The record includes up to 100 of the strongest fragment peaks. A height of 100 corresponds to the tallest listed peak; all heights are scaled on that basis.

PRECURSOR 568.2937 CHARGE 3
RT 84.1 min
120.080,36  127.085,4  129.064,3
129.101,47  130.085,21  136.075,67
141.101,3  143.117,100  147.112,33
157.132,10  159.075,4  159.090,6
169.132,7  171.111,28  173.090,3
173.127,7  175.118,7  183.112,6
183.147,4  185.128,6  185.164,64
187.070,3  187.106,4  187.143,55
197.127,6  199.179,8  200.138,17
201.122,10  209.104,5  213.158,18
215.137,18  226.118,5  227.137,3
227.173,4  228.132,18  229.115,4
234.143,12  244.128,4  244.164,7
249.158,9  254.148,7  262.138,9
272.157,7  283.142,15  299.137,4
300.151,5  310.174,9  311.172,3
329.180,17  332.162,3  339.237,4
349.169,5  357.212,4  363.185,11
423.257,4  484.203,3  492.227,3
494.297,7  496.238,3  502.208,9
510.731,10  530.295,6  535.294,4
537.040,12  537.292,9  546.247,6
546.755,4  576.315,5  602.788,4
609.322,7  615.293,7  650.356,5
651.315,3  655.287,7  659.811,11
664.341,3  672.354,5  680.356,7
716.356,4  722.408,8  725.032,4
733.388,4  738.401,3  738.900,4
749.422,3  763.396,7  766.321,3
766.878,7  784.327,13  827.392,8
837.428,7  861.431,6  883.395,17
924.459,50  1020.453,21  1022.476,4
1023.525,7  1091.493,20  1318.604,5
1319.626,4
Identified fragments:
y1	147.11
y2	262.14
y3	363.19
y4	492.23
y5	655.29
y6	784.33
y7	883.40
y8	1020.45
y8++	510.73
y9	1091.49
y9++	546.25
y10++	602.79
y11	1318.60
y11++	659.81
y12++	716.36
y13++	766.88
b2	171.11
b3	272.16
y1-H2O	129.10
y1-NH3	130.09
y2-H2O	244.13
y3-H2O++	173.09
y6-H2O	766.32
b3-H2O	254.15
a2	143.12
a3	244.16
int TIN	329.18
imm Y	136.08
Best match: GITINIAHVEYETDK, probability 99%
Modifications: none
Chemical formula: C75H119N19O26
Theoretical neutral mass: 1701.8574 Da
Matched intensity: 43%
Measured neutral mass: 1701.859 Da
Order not fixed by the main ion series: G1-I2

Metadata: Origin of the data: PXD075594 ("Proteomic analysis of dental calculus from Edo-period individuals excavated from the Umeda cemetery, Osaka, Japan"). The sample: organism: Homo sapiens; material: dental calculus (archaeological). Cleaved with trypsin. For these measurements the instrument was Q Exactive Plus and fragmentation was done by HCD.